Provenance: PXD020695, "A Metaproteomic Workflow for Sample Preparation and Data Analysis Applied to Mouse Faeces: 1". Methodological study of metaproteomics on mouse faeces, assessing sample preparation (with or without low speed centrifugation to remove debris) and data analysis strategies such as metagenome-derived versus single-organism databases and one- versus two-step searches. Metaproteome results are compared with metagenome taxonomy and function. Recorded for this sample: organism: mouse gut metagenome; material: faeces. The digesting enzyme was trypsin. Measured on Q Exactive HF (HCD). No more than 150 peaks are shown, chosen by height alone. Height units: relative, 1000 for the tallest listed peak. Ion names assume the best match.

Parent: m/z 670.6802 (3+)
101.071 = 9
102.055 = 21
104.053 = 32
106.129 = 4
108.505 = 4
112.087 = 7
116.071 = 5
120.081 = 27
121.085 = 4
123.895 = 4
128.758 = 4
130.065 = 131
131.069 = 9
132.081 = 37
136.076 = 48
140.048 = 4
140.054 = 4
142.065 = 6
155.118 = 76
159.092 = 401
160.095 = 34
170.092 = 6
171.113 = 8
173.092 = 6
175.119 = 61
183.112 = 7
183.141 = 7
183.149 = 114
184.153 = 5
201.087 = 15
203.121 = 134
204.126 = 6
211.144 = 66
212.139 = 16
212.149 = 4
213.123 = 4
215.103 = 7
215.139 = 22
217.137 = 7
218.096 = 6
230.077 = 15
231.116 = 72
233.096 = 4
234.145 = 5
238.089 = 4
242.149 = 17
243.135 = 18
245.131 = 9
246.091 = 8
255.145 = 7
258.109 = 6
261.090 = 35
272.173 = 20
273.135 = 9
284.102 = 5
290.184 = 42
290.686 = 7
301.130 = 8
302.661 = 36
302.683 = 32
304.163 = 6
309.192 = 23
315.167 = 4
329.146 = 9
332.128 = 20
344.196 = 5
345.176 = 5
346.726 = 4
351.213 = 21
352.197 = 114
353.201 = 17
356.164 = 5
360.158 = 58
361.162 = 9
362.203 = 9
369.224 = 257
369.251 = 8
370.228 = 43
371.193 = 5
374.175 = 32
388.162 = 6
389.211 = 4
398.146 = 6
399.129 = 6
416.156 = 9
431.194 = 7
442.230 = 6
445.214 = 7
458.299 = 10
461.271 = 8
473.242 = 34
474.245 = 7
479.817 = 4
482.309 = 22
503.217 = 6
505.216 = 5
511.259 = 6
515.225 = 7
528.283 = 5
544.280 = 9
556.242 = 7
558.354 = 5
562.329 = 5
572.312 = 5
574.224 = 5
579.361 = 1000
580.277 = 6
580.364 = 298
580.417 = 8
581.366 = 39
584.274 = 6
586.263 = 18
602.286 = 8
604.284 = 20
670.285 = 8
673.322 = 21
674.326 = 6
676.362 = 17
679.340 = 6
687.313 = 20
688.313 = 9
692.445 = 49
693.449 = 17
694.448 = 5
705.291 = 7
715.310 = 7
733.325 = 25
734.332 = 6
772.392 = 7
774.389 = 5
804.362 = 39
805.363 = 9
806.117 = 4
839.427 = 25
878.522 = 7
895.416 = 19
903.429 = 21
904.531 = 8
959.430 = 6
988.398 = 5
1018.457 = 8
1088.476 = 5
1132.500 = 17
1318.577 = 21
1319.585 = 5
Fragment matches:
y1	175.119
y2	272.173
y3	369.224
y4	482.309
y5	579.361
y5++	290.184
y6	692.445
y6++	346.726
y7	878.522
b2	231.116
b3	360.158
b4	473.242
b5	604.284
b6	733.325
b7	804.362
b8	903.429
b9	1018.457
b10	1132.500
b11	1318.577
y2-NH3	255.145
y3-H2O	351.213
y3-NH3	352.197
y5-NH3	562.329
b6-H2O	715.310
a2	203.121
int. AV	171.113
int. EA-CO	173.092
int. IP-CO	183.149
int. EA	201.087
int. IP	211.144
int. VD	215.103
int. EL-CO	215.139
int. LM-CO	217.137
int. DN	230.077
int. ME-CO	233.096
int. EL	243.135
int. LM	245.131
int. ME	261.090
int. NW-CO	273.135
int. NW	301.130
int. VDN	329.146
int. MEA	332.128
int. MEL-H2O	356.164
int. MEL	374.175
int. DNW	416.156
int. MEAV	431.194
int. LMEA	445.214
int. ELME	503.217
int. MELM	505.216
int. VDNW	515.225
immonium E	102.055
immonium M	104.053
immonium R-NH3	112.087
immonium W	159.092
immonium W iso1	160.095
int. IP-CO iso1	184.153
a2 iso1	204.126
int. IP iso1	212.149
y5++ iso1	290.686
y3-NH3 iso1	353.201
b3 iso1	361.162
y3 iso1	370.228
b4 iso1	474.245
y5 iso1	580.364
y5 iso2	581.366
y6 iso1	693.449
y6 iso2	694.448
b6 iso1	734.332
b7 iso1	805.363
b11 iso1	1319.585
Best hit: VMELMEAVDNWIPLPPR
Match probability: 0.99
Molecular formula: C91H144N22O25S2 | Calculated mass: 2009.0114 Da | Explained intensity: 79% | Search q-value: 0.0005